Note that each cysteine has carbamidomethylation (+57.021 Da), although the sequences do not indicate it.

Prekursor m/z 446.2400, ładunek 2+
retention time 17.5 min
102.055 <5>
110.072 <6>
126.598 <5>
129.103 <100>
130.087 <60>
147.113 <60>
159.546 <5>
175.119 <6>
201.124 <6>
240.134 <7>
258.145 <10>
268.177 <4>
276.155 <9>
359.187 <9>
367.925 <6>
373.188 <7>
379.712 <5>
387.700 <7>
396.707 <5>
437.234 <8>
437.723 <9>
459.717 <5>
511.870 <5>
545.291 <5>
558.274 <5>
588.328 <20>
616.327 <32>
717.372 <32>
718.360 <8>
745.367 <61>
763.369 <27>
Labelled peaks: 147.113 [y(1)] | 276.155 [y(2)] | 763.369 [y(6)] | 545.291 [b(4)] | 616.327 [b(5)] | 745.367 [b(6)] | 373.188 [b(6) 2+] | 129.103 [y(1)-H2O] | 130.087 [y(1)-NH3] | 258.145 [y(2)-H2O] | 268.177 [b(2)-NH3] | 588.328 [a(5)] | 717.372 [a(6)] | 437.234 [parent-H2O 2+] | 437.723 [parent-NH3 2+] | 102.055 [immonium E]
Peptide call: KREMAEK - 0.90
PTMs: none | Elemental formula: C36H66N12O12S | Calculated mass: 890.4644 Da | Matched intensity: 83% | Bond coverage: 4 of 6 | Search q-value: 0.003 | Protein match: Moesin (MSN, P26038) | Residues: 329-335 | Organism: Homo sapiens | Order not shown by the fragments: R2-M4

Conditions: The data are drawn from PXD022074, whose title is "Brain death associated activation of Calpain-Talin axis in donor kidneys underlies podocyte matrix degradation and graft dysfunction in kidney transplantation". The sample under study is from Homo sapiens. Conditions of this sample: run type: fraction series; material: kidney cortex biopsy, pooled; fraction: gel slice 10. enzyme=trypsin. Instrument used: Q Exactive HF.